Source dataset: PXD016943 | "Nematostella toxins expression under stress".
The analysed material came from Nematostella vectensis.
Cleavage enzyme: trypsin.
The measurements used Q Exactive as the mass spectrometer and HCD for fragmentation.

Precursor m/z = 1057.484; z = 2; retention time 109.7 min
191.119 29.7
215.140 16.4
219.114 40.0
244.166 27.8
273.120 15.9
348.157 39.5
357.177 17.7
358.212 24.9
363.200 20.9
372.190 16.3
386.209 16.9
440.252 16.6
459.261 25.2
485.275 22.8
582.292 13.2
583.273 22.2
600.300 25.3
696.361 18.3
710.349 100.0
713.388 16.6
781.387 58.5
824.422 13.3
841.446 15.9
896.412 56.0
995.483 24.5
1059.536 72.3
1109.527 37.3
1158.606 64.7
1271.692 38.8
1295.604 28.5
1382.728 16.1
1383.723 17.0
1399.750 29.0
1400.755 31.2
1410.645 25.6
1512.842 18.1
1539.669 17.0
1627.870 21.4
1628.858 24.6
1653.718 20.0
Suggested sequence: AFELNEDWNVDAPSYTSR 0.99
Formula: C93H132N24O33; Theoretical neutral mass: 2112.9389 Da; Intensity explained: 45%; Protein's organism: Nematostella vectensis; Precursor neutral mass: 2112.953 Da; Cleavage: one end was not made by the enzyme; Order not fixed by the main ion series: A1-F2, P13-Y15, T16-R18
Peaks accounted for: 191.119 (a2); 219.114 (b2); 348.157 (b3); 357.177 (internal ELN); 363.200 (y3); 710.349 (y6); 781.387 (y7); 896.412 (y8); 995.483 (y9); 1109.527 (y10); 1295.604 (y11); 1410.645 (y12); 1539.669 (y13); 1653.718 (y14)